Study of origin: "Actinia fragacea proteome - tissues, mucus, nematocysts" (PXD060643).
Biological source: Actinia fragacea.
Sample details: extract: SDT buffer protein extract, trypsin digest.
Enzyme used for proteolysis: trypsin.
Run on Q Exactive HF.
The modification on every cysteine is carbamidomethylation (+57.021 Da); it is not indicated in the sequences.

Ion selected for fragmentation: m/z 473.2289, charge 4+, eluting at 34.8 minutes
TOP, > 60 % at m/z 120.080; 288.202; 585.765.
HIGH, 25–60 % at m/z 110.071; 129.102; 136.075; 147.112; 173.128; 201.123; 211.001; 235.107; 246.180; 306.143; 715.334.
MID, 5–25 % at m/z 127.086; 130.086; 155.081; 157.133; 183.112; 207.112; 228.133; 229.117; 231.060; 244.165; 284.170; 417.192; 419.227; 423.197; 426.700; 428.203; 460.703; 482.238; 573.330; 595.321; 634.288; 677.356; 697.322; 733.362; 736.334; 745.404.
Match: YAALFGPGGFGHGGTESHK, probability 99%
Modifications: none
Formula: C86H120N24O25
Calculated mass: 1888.8856 Da
Cleavages seen: 9 of 18
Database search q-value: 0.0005
Matched peaks: immonium F 120.080, y12++ 585.765, y1-H2O 129.102, immonium Y 136.075, immonium H 110.071, b3 306.143, y1 147.112, y7 715.334, b2 235.107, y13+++ 423.197, y1-NH3 130.086, a2 207.112, y8++ 426.700, b4 419.227, int. GP-CO 127.086, y7-H2O 697.322, y13++ 634.288, y2 284.170, int. GP 155.081, y15++ 736.334, y4-H2O 482.238